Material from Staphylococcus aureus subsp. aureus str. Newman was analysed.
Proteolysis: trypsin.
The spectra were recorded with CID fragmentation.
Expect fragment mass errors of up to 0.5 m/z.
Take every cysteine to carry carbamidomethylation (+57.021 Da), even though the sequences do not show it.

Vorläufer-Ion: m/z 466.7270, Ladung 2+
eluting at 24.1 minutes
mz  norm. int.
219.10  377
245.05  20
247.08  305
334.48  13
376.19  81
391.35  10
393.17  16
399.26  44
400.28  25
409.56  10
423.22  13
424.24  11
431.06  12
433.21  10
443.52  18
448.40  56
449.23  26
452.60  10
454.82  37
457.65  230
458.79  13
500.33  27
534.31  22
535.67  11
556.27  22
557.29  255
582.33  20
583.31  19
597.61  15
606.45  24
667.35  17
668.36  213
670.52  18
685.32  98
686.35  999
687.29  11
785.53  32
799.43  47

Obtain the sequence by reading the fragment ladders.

At charge 2+, a precursor m/z of 466.7270 gives a neutral mass of 931.439 Da.

Start at 19.018 (water plus a proton) and follow the y series from the C-terminus:
y? 399.26: +380.24 = a gap (residues unknown)
y? 500.33: +101.07 = T
y? 557.29: +56.96 = G
y? 686.35: +129.06 = E
y? 785.53: +99.18 = V
Intact peptide (MH+) less the final y ion: 146.92 = F

b series | from N-terminus | start H+ (1.007):
b2 247.08: +246.07 = a mass that would fit D + M, or F + V, or M(+15.99) + V
b3 376.19: +129.11 = E
b4 433.21: +57.02 = G
b5 534.31: +101.10 = T
b7 799.43: +265.12 = a mass that would fit H + K/Q
How far from the last b ion to MH+ minus water? 115.01 = D

Together the steps give FVEGT[gap 265.12]D, with each open stretch written as its mass.

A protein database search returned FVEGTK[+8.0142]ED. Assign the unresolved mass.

- K[+8.0142]E: calculated 265.152, observed 265.12
The whole peptide comes to 931.438 Da, against 931.439 measured.

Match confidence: 99%
Annotated peaks: a2 = 219.10, y2-18 = 245.05, b2 = 247.08, b3 = 376.19, y3 = 399.26, b4 = 433.21, precursor-18(2+) = 457.65, y4 = 500.33, b5 = 534.31, y5 = 557.29, y6-18 = 668.36, y6 = 686.35, y6 isotope = 687.29, y7 = 785.53, b7 = 799.43